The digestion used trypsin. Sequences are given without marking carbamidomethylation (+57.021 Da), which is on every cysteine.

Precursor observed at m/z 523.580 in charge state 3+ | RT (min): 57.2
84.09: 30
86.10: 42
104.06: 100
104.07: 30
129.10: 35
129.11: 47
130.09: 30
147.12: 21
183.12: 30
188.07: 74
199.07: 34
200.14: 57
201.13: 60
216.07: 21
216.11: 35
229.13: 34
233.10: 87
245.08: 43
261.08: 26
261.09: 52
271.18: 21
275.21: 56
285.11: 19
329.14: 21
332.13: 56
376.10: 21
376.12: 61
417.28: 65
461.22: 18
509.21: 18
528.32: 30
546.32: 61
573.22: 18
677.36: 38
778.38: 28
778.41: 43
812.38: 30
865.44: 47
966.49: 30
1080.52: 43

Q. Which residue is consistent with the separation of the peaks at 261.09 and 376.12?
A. Peak-to-peak difference 115.03; matches aspartate (D), residue mass 115.03.

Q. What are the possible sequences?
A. MEDLNTSTMEAAKK, high

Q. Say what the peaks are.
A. 104.06: immonium M, 129.10: y1-H2O, 233.10: a2, 261.09: b2, 275.21: y2, 332.13: internal-MEA, 376.12: b3, 417.28: y4, 528.32: y5-H2O, 546.32: y5, 677.36: y6, 778.41: y7, 865.44: y8, 966.49: y9, 1080.52: y10

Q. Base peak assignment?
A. m/z 104.06 corresponds to immonium M, i.e. the immonium ion of methionine.

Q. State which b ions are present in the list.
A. b2 and b3.

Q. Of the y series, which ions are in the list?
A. y2, y4, y5, y6, y7, y8, y9 and y10.

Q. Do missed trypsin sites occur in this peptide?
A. 1 missed: after K13.